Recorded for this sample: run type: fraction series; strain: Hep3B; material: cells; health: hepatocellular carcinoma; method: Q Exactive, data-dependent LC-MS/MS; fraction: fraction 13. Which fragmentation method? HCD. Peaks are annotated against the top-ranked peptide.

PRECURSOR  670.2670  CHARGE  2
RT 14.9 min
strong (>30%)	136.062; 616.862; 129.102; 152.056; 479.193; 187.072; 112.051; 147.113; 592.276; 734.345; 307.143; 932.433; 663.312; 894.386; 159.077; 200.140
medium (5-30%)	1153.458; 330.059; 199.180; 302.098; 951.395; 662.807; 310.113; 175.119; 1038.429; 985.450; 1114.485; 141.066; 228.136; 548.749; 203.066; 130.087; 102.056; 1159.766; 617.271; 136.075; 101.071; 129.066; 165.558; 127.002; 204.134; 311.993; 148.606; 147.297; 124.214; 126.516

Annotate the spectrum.
imm E at 102.06, y_1-H2O+ at 129.10, y_1-NH3+ at 130.09, y_1+ at 147.11, a_2+ at 159.08, b_2+ at 187.07, b_3+ at 302.10, y_2+ at 307.14, y_4+ at 479.19, y_5+ at 592.28, y_6+ at 663.31, y_7+ at 734.35, y_8+ at 894.39, y_9+ at 951.40, y_10+ at 1038.43, y_11+ at 1153.46

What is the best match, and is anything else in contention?
GEDSGC[+57.0215]AALGDC[+57.0215]K [secure]

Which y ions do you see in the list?
y1, y2, y4, y5, y6, y7, y8, y9, y10 and y11.

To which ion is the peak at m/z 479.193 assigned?
The peak at m/z 479.193 is assigned to y_4+, which represents the last 4 residues (GDCK), charge 1+.

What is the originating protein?
Ras-responsive element-binding protein 1 (RREB1, Q92766), residues 845 to 857.